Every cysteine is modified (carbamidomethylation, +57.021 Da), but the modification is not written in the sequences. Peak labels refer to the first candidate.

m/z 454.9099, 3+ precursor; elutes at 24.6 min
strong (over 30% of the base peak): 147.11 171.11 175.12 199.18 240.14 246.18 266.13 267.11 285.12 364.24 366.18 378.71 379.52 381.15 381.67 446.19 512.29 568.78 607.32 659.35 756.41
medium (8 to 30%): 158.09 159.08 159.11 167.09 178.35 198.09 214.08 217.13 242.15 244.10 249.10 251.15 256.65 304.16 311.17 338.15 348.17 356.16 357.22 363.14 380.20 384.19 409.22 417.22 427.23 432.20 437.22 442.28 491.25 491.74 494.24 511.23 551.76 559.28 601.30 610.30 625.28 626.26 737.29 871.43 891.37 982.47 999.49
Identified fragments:
* 147.11 = y1+
* 246.18 = y2+
* 512.29 = y4+
* 256.65 = y4++
* 659.35 = y5+
* 756.41 = y6+
* 378.71 = y6++
* 871.43 = y7+
* 999.49 = y8+
* 568.78 = y9++
* 379.52 = y9+++
* 364.24 = b3+
* 607.32 = b5+
* 304.16 = b5++
* 559.28 = b9++
* 357.22 = y3-H2O+
* 982.47 = y8-NH3+
* 491.25 = y8-H2O++
* 491.74 = y8-NH3++
* 417.22 = b7-H2O++
* 199.18 = a2+
* 244.10 = internal QD
* 249.10 = internal HE-H2O
* 251.15 = internal IH
* 266.13 = internal HQ
* 267.11 = internal HE
* 348.17 = internal HEV-H2O
* 366.18 = internal HEV
* 381.15 = internal HQD
* 494.24 = internal IHQD
* 511.23 = internal PFHE
* 610.30 = internal PFHEV
Possible peptides:
1) LIHQDPFHEVK (99%)
Mods: none
Mass error: -1.0 ppm
Bonds covered: 8 of 10
Measured neutral mass: 1361.708 Da

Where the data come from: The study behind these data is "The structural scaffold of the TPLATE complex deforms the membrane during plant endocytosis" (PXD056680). The biological source of the sample is Arabidopsis thaliana. The proteins were cleaved with trypsin.